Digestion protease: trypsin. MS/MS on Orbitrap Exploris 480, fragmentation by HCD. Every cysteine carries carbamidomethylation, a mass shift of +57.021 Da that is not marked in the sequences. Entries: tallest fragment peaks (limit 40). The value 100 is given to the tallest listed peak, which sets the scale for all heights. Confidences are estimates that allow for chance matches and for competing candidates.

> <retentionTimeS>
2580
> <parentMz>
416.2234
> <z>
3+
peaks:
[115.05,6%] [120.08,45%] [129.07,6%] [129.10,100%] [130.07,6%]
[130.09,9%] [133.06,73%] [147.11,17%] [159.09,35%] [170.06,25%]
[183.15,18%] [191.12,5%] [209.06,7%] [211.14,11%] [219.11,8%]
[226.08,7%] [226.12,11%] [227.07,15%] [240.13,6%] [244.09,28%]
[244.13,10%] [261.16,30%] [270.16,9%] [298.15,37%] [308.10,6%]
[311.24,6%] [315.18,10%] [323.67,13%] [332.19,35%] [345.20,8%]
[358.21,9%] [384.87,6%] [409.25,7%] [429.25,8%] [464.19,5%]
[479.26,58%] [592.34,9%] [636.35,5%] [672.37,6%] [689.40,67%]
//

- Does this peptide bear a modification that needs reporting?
  No modifications to list.

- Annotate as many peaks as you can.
  y1 = 147.11 | y2 = 261.16 | y3 = 332.19 | y4 = 479.26 | y4^2 = 240.13 | y5 = 592.34 | y6 = 689.40 | y6^2 = 345.20 | y7^2 = 409.25 | b2 = 244.09 | y1-18 = 129.10 | y1-17 = 130.09 | y2-17 = 244.13 | y6-17 = 672.37 | b2-18 = 226.08 | b2-17 = 227.07 | int PI-28 = 183.15 | int FA-28 = 191.12 | int PI = 211.14 | int FA = 219.11 | int WK = 315.18 | int PIF = 358.21 | int PIFA = 429.25 | imm F = 120.08 | imm W = 159.09

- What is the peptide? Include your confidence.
  DQWKPIFANK 0.99

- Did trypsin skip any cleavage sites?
  The peptide contains none.

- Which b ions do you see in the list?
  b2.

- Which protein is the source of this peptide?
  Cupin type-1 domain-containing protein (HID58_056480, A0ABQ8APP6, Brassica napus), residues 62 to 71 (not unique: other genes encoding it, 4).

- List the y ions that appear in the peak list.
  y1, y2, y3, y4, y5, y6 and y7.